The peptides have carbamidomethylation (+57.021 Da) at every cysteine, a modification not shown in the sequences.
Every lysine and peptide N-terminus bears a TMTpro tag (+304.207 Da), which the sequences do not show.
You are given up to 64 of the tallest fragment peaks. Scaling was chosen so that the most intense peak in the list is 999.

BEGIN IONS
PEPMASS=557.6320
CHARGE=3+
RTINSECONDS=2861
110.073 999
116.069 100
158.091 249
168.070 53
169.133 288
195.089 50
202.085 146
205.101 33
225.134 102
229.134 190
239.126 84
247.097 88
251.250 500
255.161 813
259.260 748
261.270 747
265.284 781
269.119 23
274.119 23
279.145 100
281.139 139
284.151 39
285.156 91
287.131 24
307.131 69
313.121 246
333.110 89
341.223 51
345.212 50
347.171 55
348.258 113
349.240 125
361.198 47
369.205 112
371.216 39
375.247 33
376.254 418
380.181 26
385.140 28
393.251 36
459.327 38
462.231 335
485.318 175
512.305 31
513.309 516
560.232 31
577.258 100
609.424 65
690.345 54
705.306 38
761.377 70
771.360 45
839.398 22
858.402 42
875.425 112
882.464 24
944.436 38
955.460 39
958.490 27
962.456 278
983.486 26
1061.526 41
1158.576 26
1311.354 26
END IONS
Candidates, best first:
#1 AHPVSNAIDGTER (99%)
Modified residues: only the fixed ones; Formula: C64[13C]7H116N20[15N]2O24; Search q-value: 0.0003; Protein: Laminin subunit alpha-5 (Lama5, G3HGW6); Organism: Cricetulus griseus; Observed mass: 1669.874 Da
Assigned peaks:
ion	m/z
y(4)	462.231
y(5)	577.258
y(6)	690.345
y(7)	761.377
y(8)	875.425
y(9)	962.456
y(10)	1061.526
y(11)	1158.576
b(1)	376.254
b(2)	513.309
y(1)-NH3	158.091
y(2)-NH3	287.131
y(5)-NH3	560.232
y(8)-NH3	858.402
y(9)-H2O	944.436
a(1)	348.258
a(2)	485.318
imm(H)	110.073

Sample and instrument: This one is from Cricetulus griseus. The digesting enzyme was trypsin. Measurements were performed with timsTOF Pro as the instrument.